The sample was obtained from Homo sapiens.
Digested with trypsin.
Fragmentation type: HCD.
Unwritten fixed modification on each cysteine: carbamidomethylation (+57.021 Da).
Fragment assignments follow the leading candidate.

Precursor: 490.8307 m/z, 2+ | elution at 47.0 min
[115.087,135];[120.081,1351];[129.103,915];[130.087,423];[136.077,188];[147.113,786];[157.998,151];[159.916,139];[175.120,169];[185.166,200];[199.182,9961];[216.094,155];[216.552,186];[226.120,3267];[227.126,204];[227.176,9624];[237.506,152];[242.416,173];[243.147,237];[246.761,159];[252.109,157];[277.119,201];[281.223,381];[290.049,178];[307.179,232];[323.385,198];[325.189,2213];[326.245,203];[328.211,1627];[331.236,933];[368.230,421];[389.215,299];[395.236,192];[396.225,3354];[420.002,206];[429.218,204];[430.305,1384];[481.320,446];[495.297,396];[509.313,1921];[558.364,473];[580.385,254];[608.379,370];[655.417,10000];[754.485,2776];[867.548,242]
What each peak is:
y1 +K 147.11
y3 +AI 331.24
y4 +V 430.31
y5 +Q 558.36
y6 +P 655.42
y6^2+ 328.21
y7 +V 754.49
b2 +LL 227.18
b3 +V 326.25
y1-H2O 129.10
y1-NH3 130.09
a2 199.18
internal PQ 226.12
internal VPQ 325.19
internal PQVA 396.23
internal PQVAI 509.31
Matches:
* LLVPQVAIK, 99%
Modified residues: none
Share of listed intensity explained: 86%
Protein: Transmembrane protein 200A (TMEM200A, Q86VY9)
Organism: Homo sapiens
Measured neutral mass: 979.647 Da